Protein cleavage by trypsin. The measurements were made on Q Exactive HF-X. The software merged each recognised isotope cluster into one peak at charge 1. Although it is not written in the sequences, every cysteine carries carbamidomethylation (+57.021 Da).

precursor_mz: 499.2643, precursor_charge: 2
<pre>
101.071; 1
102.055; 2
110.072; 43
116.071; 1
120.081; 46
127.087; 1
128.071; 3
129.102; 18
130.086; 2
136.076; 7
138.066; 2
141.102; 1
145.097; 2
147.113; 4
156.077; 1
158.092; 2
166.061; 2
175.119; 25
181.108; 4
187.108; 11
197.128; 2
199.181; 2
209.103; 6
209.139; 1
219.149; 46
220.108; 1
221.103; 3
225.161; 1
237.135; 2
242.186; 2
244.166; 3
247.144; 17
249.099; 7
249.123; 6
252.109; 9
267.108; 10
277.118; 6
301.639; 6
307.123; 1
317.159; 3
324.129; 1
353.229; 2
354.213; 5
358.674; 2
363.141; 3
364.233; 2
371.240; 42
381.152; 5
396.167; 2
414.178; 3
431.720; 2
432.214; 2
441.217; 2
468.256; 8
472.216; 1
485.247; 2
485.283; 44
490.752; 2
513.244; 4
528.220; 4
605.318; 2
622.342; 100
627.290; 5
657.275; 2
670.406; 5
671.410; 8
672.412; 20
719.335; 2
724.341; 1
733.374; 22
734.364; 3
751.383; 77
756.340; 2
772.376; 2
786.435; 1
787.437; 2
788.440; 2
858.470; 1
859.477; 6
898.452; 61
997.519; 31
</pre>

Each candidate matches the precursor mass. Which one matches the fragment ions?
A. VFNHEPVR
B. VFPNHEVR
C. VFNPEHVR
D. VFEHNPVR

D, VFEHNPVR.

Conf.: 99%
Fragment assignments:
* 622.342 = y5
* 751.383 = y6
* 898.452 = y7
* 219.149 = a2
* 120.081 = immonium F
* 485.283 = y4
* 110.072 = immonium H
* 371.240 = y3
* 997.519 = precursor
* 175.119 = y1
* 733.374 = y6-H2O
* 247.144 = b2
* 267.108 = int(EH)
* 252.109 = int(HN)
* 468.256 = y4-NH3
* 249.099 = int(EH-H2O)
* 277.118 = int(FE)
* 249.123 = int(FE-CO)
* 627.290 = b5
* 354.213 = y3-NH3
* 381.152 = int(EHN)
* 528.220 = int(FEHN)
* 513.244 = b4
* 414.178 = int(FEH)
* 734.364 = y6-NH3
* 363.141 = int(EHN-H2O)
* 102.055 = immonium E
* 158.092 = y1-NH3
* 490.752 = precursor-NH3++
* 396.167 = int(FEH-H2O)
* 353.229 = y3-H2O
* 485.247 = a4
* 605.318 = y5-NH3
* 197.128 = int(PV)
* 441.217 = y7-NH3++
* 724.341 = b6